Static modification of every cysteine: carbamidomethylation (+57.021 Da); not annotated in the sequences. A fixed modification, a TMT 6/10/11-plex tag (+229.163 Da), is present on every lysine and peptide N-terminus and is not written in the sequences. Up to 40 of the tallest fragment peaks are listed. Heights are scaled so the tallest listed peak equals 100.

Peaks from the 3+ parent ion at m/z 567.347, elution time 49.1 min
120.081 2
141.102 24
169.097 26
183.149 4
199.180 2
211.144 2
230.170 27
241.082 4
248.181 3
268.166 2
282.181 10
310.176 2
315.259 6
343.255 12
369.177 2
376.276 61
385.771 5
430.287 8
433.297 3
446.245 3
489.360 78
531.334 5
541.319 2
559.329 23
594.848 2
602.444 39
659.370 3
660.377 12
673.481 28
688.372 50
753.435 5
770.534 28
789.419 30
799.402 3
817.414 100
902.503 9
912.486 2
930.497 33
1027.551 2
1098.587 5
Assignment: LSEEELPAILK, probability 0.99
Modified residues: only the fixed ones
Theoretical neutral mass: 1699.0173 Da
Share of listed intensity explained: 95%
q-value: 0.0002
Protein's organism: Rattus norvegicus
Observed mass: 1699.019 Da
Order taken from the database: none
Ions assigned: 141.102 [int. PA-CO], 169.097 [int. PA], 183.149 [int. LP-CO], 211.144 [int. LP], 230.170 [tag ion], 282.181 [int. LPA], 315.259 [a1], 343.255 [b1], 376.276 [y1], 385.771 [y5^2], 430.287 [b2], 489.360 [y2], 531.334 [a3], 541.319 [b3-H2O], 559.329 [b3], 602.444 [y3], 660.377 [a4], 673.481 [y4], 688.372 [b4], 770.534 [y5], 789.419 [a5], 799.402 [b5-H2O], 817.414 [b5], 902.503 [a6], 912.486 [b6-H2O], 930.497 [b6], 1027.551 [b7], 1098.587 [b8]

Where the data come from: Organism: Rattus norvegicus. The proteins were cleaved with trypsin. Fragmentation: HCD; instrument: Orbitrap Fusion.